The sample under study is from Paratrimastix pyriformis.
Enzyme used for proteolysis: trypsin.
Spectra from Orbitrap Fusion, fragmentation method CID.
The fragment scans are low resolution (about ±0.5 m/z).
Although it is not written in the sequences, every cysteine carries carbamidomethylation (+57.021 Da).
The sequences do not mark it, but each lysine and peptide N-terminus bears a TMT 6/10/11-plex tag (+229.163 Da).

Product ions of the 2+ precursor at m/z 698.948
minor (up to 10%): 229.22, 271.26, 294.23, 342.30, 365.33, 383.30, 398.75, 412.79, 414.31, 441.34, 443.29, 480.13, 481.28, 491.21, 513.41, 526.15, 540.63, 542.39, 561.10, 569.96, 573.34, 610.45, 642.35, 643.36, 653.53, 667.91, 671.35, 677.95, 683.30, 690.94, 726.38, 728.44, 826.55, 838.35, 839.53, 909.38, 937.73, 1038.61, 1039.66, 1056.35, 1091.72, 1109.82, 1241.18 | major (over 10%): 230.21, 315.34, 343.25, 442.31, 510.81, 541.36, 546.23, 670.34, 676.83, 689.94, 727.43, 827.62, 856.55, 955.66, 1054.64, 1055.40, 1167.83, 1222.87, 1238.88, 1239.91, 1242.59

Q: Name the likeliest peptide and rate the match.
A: IVVWPLTALR, 0.99

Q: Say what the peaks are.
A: {"y2-NH3": 271.26, "a1": 315.34, "y3-NH3": 342.30, "b1": 343.25, "a2": 414.31, "b2": 442.31, "a3": 513.41, "b3": 541.36, "b3 isotope": 542.39, "y5": 573.34, "y6": 670.34, "y6 isotope": 671.35, "parent-H2O++": 689.94, "b4": 727.43, "b4 isotope": 728.44, "y7": 856.55, "b6": 937.73, "y8": 955.66, "b7": 1038.61, "b7 isotope": 1039.66, "y9": 1054.64, "b8-H2O": 1091.72, "b8": 1109.82, "b9": 1222.87}

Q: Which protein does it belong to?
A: TLC domain (PAPYR_1922, A0ABQ8UTV7), residues 196 to 205.

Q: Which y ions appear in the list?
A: y5, y6, y7, y8 and y9.

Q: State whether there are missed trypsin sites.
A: Count: 0.

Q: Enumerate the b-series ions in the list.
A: b1, b2, b3, b4, b6, b7, b8 and b9.